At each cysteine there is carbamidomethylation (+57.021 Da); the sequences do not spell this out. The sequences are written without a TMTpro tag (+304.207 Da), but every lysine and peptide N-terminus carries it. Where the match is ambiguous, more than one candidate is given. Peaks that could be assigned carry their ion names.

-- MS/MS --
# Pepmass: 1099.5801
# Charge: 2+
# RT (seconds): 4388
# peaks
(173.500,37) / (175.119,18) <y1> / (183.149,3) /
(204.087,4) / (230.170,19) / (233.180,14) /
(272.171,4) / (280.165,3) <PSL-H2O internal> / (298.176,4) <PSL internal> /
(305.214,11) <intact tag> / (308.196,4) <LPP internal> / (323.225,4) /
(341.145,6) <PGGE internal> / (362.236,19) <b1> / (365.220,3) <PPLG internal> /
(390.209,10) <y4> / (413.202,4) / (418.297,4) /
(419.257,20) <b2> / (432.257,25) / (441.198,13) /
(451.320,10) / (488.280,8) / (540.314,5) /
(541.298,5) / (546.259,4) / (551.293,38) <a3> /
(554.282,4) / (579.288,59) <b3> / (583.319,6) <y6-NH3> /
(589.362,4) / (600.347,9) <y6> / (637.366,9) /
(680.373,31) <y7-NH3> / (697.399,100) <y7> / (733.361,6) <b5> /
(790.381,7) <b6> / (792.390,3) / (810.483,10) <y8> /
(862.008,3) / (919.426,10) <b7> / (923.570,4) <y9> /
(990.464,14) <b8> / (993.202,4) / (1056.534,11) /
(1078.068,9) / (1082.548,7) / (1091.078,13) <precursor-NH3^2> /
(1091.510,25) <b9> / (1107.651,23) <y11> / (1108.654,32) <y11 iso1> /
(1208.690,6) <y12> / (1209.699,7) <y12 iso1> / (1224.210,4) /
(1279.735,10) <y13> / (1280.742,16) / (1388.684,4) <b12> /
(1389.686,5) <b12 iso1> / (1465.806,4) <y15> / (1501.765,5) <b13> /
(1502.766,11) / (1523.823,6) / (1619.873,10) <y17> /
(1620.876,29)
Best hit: GGCPGGEATPSLLPPLGGTR
ID confidence: 0.99
Runners-up: none in contention
Formula: C88[13C]7H157N25[15N]2O30S | Error: -1.3 ppm | Matched intensity: 65% | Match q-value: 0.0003 | Protein match: Transcription factor BTF3 (Btf3, A6I541) | Protein positions: 20-39 | Species: Rattus norvegicus | Precursor neutral mass: 2197.146 Da

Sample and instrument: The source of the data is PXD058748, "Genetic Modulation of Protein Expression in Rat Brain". Sample: Rattus norvegicus. Recorded for this sample: material: whole brain. Digestion: trypsin. Fragmentation was carried out by HCD, with Orbitrap Fusion as the instrument.